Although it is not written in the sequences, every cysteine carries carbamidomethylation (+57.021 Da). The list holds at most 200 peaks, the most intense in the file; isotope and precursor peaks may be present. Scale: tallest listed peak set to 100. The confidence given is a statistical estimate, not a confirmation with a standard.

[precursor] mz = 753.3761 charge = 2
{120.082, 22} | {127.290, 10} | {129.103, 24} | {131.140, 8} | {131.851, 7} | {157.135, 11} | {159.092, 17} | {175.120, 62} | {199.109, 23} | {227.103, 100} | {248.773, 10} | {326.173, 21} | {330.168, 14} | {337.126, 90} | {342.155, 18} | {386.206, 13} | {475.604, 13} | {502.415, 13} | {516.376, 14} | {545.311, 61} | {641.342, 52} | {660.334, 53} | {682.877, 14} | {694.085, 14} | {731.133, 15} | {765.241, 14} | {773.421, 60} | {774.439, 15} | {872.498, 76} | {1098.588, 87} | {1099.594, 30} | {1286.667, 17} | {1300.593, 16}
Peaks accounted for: 175.120 y1 +R, 545.311 y4 +EQI, 660.334 y5 +D, 773.421 y6 +L, 872.498 y7 +V, 1098.588 y9 +PE, 337.126 b2 +[Acetyl]-YM, 199.109 internal PE-CO, 227.103 internal PE, 326.173 internal PEV, 1099.594 y9 M+1
Plausible peptides:
  [Acetyl]-YMAPEVLDEQIR - 99%
Mass error: +9.6 ppm
Matched intensity: 65%
Bonds covered: 7 of 11
Organism: Homo sapiens
Measured neutral mass: 1504.738 Da
Order not shown by the fragments: Y1-M2, P4-E5, E9-I11

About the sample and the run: The analysed material came from Homo sapiens. Protease: trypsin. Precursor fragmentation: HCD.